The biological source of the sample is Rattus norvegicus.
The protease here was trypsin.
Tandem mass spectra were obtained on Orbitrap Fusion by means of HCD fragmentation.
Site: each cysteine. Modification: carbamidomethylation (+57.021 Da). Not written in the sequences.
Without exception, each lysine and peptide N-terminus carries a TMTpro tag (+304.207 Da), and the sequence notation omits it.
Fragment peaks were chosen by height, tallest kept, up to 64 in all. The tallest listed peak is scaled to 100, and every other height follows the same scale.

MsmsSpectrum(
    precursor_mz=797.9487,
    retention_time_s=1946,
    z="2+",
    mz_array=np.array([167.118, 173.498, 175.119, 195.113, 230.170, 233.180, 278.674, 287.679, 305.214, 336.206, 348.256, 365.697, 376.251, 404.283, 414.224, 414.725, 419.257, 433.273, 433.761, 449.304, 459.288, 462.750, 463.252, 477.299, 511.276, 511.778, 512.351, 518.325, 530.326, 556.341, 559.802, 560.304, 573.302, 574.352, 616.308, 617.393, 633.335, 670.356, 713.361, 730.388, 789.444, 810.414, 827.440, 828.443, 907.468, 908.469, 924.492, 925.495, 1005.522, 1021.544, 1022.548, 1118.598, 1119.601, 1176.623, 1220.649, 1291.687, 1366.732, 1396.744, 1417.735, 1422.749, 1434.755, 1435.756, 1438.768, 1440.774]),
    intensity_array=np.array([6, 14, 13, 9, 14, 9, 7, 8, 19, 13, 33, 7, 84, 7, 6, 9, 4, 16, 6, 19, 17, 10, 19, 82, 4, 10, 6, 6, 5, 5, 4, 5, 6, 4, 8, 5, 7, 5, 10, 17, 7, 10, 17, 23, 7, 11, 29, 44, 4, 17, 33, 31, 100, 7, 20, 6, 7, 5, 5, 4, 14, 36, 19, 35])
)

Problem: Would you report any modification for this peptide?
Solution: The answer is no.

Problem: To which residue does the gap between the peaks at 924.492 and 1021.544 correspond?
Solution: The match is proline (P): gap 97.052, residue mass 97.053.

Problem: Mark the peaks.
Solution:
b1	376.251
b2	477.299
a1	348.256
y10	1118.598
y8	924.492
a2	449.304
whole tag	305.214
b2-H2O	459.288
y7	827.440
y6	730.388
y9	1021.544
y1	175.119
y6-NH3	713.361
y8^2	462.750
y7-NH3	810.414
PP internal	195.113
y5-NH3	616.308
y5	633.335
y8-NH3	907.468
y6^2	365.697
y7^2	414.224
PP-CO internal	167.118
b3-H2O	556.341
y10^2 isotope	560.304
b3	574.352
y10^2	559.802
y9^2	511.276

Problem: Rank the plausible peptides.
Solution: ATPPPPPPPTYR (high, 99%)

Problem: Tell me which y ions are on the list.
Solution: y1, y5, y6, y7, y8, y9 and y10.

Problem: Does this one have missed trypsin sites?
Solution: No missed cleavages.